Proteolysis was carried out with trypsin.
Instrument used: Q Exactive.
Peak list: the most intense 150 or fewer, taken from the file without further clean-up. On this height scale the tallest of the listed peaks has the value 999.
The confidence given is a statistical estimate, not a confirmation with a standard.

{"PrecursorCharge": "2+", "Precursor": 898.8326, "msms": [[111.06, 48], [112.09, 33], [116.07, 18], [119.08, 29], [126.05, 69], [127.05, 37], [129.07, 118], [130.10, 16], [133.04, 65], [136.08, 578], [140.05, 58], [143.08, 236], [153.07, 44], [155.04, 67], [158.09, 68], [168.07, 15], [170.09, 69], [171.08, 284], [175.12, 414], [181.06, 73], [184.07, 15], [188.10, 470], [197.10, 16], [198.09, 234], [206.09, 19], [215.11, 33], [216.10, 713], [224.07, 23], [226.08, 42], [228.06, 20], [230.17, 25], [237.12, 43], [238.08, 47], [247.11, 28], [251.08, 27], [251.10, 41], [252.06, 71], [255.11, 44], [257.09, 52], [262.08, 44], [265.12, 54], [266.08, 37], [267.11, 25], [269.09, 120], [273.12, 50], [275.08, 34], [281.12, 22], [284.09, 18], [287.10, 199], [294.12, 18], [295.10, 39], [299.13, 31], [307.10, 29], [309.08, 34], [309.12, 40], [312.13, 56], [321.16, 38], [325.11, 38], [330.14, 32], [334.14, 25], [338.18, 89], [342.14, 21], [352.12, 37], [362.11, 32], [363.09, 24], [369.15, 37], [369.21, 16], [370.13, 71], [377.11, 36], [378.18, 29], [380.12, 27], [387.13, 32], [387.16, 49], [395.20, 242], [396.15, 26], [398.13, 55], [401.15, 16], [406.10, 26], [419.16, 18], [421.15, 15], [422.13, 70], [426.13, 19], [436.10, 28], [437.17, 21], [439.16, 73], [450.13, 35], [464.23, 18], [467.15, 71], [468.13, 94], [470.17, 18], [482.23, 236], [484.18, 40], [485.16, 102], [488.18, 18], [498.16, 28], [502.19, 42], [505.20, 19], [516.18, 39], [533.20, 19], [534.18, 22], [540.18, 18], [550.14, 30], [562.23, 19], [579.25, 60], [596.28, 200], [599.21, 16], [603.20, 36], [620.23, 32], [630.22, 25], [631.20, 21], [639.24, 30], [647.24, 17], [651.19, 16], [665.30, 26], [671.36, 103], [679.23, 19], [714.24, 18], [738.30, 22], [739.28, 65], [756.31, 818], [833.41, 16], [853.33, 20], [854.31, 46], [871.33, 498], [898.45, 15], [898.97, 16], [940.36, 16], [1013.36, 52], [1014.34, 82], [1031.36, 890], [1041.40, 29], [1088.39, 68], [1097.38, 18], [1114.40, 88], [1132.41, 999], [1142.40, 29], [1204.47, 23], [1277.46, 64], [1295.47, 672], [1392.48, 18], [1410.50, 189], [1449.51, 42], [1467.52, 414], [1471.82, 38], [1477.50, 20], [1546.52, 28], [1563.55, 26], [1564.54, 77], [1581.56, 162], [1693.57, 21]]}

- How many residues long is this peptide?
  A total of 15 residues.

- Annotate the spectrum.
  1132.41 y9 | 1031.36 y8 | 756.31 y6 | 216.10 b2 | 1295.47 y10 | 136.08 immonium Y | 871.33 y7 | 188.10 a2 | 175.12 y1 | 1467.52 y12 | 395.20 y3 | 482.23 y4 | 198.09 b2-H2O | 596.28 y5 | 287.10 int NGD | 1410.50 y11 | 1581.56 y13 | 485.16 b5-NH3 | 338.18 y2 | 1114.40 y9-H2O | 1014.34 y8-NH3 | 1564.54 y13-NH3 | 370.13 b4-NH3 | 158.09 y1-NH3 | 739.28 y6-NH3 | 133.04 immonium C(cam) | 1277.46 y10-H2O | 579.25 y5-NH3 | 312.13 b3-H2O | 265.12 int YT | 1013.36 y8-H2O | 273.12 int TNG | 387.16 b4 | 854.31 y7-NH3 | 255.11 int TNG-H2O | 262.08 int TC(+57.02) | 237.12 int YT-CO | 502.19 b5 | 1449.51 y12-H2O | 484.18 b5-H2O | 321.16 y2-NH3 | 369.15 b4-H2O | 377.11 int TC(+57.02)D | 275.08 int C(+57.02)N | 112.09 immonium R-NH3 | 330.14 b3 | 362.11 int C(+57.02)NS | 639.24 y10-H2O^2+ | 550.14 int C(+57.02)DC(+57.02)N | 378.18 y3-NH3 | 247.11 int YT-H2O | 436.10 int C(+57.02)DC(+57.02) | 1563.55 y13-H2O | 738.30 y6-H2O | 437.17 int GDYT | 853.33 y7-H2O | 464.23 y4-H2O | 1392.48 y11-H2O | 540.18 int DYTC(+57.02) | 647.24 b6-H2O

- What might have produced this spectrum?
  NTNGDYTC(+57.02)DC(+57.02)NSGYR (confidence 99%)

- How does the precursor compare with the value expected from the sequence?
  Taking 898.8336 as the calculated m/z, the error equals -1.1 ppm.

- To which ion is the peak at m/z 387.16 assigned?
  It is b4 at m/z 387.16: the first 4 residues (NTNG), charge 1+.